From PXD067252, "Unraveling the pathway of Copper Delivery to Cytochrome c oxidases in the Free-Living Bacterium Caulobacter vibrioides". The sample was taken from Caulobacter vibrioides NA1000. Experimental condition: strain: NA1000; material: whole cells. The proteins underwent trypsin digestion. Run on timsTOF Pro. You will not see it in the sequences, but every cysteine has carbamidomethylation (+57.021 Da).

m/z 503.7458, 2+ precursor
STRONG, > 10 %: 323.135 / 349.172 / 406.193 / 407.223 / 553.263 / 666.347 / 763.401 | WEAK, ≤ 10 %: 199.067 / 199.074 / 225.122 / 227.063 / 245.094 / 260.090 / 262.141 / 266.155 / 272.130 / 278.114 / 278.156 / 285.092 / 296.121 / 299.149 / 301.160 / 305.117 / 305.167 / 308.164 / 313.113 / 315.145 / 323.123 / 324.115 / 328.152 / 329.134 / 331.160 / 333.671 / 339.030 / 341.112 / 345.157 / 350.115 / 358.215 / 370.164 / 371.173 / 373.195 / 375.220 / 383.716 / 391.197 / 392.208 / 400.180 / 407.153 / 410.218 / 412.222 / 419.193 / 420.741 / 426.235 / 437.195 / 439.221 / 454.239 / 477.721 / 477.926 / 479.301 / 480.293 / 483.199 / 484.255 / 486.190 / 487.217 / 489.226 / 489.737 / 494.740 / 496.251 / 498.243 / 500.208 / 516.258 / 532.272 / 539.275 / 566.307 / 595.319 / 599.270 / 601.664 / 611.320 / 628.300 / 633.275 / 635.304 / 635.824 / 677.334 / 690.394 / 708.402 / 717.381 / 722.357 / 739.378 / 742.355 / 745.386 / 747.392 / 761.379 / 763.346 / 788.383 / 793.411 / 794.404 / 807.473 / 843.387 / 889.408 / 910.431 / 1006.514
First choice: ENPLFGSDK
Posterior probability: 0.99
Modified residues: none; Theoretical neutral mass: 1005.4767 Da; Precursor error: +0.3 ppm; Bond coverage: 7 of 8; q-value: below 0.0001; Taxon: Caulobacter vibrioides; Stretches of unproven order: D8-K9
What each peak is:
- 227.063: b2-NH3
- 260.090: internal GSD
- 262.141: y2
- 323.135: b3-H2O
- 324.115: b3-NH3
- 331.160: y3-H2O
- 349.172: y3
- 358.215: internal PLF
- 373.195: y7-H2O^2
- 406.193: y4
- 407.153: internal FGSD
- 439.221: y8^2
- 494.740: precursor-H2O^2
- 553.263: y5
- 666.347: y6
- 745.386: y7-H2O
- 763.401: y7
Probably co-isolated: EAVIVSYAR [z=2] - y4 496.251, y5 595.319, y6 708.402, y7 807.473